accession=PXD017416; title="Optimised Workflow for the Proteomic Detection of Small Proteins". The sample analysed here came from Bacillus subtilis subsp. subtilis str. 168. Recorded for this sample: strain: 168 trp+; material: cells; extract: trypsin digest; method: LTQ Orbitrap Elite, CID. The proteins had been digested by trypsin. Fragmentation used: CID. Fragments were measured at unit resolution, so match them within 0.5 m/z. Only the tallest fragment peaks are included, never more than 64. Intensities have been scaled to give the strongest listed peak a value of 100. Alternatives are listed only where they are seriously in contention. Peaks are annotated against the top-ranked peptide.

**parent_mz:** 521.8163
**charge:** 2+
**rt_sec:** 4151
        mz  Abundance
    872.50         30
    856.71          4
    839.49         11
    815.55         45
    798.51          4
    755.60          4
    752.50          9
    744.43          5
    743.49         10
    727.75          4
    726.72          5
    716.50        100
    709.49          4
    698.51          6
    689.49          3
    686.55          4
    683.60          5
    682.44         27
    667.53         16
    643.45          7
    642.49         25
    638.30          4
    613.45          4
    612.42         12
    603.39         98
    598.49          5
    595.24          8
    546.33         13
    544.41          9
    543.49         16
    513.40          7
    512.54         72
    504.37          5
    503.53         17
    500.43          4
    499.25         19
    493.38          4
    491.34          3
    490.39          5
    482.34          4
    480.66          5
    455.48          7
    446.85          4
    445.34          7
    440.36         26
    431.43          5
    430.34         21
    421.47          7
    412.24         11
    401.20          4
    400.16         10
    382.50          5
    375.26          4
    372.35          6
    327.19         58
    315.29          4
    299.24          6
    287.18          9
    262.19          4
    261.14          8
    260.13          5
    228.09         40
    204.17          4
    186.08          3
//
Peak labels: 204.17 -> y2 | 445.34 -> y5 | 546.33 -> y6 | 603.39 -> y7 | 716.50 -> y8 | 815.55 -> y9 | 872.50 -> y10 | 228.09 -> b2 | 327.19 -> b3 | 440.36 -> b4 | 598.49 -> b6 | 839.49 -> b9 | 186.08 -> y2-H2O | 798.51 -> y9-NH3 | 412.24 -> a4 | 512.54 -> p-H2O++
Best candidate: (cam)-IGVIGTGAIGK
Match probability: 80%
Observed mass: 1041.618 Da